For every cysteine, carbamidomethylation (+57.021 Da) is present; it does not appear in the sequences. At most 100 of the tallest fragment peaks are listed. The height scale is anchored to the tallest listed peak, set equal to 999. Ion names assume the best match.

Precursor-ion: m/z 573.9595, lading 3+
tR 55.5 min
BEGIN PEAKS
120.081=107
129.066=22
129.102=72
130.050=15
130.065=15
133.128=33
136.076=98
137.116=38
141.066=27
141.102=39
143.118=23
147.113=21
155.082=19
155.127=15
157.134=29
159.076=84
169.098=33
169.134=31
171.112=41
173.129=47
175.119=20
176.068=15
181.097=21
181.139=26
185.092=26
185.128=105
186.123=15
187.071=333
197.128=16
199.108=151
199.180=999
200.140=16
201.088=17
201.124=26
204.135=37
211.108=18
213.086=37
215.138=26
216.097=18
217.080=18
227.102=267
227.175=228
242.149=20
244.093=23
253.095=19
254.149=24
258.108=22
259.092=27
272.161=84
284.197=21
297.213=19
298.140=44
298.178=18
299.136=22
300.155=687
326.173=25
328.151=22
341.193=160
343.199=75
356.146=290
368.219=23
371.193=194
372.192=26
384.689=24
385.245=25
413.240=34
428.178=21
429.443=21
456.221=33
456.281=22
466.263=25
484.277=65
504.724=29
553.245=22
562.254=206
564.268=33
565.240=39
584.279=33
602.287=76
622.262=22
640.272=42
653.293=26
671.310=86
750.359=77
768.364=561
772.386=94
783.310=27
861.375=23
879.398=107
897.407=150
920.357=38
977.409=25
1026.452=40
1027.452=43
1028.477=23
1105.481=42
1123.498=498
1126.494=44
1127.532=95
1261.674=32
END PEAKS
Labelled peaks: 147.11: y1, 204.14: y2, 341.19: y3, 456.22: y4, 584.28: y5, 671.31: y6, 768.36: y7, 384.69: y7++, 897.41: y8, 1026.45: y9, 1123.50: y10, 562.25: y10++, 227.18: b2, 284.20: b3, 413.24: b4, 129.10: y1-H2O, 186.12: y2-H2O, 750.36: y7-H2O, 879.40: y8-H2O, 504.72: y9-H2O++, 1105.48: y10-H2O, 553.25: y10-H2O++, 199.18: a2, 385.25: a4, 141.10: int. AP-CO, 143.12: int. IG-CO, 157.13: int. LA-CO, 159.08: int. GE-CO, 169.10: int. AP, 171.11: int. IG, 185.09: int. PS, 185.13: int. LA, 187.07: int. GE, 199.11: int. PE-CO, 216.10: int. SQ, 227.10: int. PE, 244.09: int. QD, 253.10: int. DH, 259.09: int. EE, 298.14: int. APE, 300.16: int. IGE, 356.15: int. PEE, 371.19: int. GELA, 428.18: int. PSQD, 565.24: int. PSQDH, 622.26: int. PSQDHG, 1027.45: y9 13C
Putative peptide: LIGELAPEEPSQDHGK
Confidence in the match: 0.95
Modified residues: none; Mass error: +5.3 ppm; Explained intensity: 77%; Precursor neutral mass: 1718.857 Da

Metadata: Taxonomy: Homo sapiens. Sample conditions: material: cultured cells; fraction: HILIC fraction 11. Fragmentation by HCD.